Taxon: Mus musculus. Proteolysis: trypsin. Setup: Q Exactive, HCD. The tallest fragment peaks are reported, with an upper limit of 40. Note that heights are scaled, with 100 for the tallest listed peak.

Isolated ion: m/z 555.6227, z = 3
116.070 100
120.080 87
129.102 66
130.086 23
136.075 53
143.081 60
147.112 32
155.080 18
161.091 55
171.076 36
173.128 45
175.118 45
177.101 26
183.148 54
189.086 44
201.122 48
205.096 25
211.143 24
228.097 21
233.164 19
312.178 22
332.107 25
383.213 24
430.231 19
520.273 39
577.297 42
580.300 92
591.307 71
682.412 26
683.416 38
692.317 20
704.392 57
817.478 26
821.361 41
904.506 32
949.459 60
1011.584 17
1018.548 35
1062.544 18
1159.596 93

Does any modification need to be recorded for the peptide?
No.

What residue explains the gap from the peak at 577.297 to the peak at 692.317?
Between the peaks lies a gap of 115.020, matching aspartate (D), for which the residue mass is 115.027.

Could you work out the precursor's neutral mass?
Neutral mass: 1663.846 Da; formula: (m/z − 1.00728) × 3.

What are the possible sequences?
STGFIPIKEDFGPEK
Confidence: very high

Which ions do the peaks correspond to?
{"120.080": "immonium F", "129.102": "y1-H2O", "130.086": "y1-NH3", "147.112": "y1", "155.080": "internal-GP", "161.091": "a2", "171.076": "b2-H2O", "177.101": "internal-GF-CO", "183.148": "internal-IP-CO", "189.086": "b2", "205.096": "internal-GF", "211.143": "internal-IP", "228.097": "b3-H2O", "430.231": "y4", "577.297": "y5", "580.300": "y10^2+", "692.317": "y6", "821.361": "y7", "949.459": "y8", "1062.544": "y9", "1159.596": "y10"}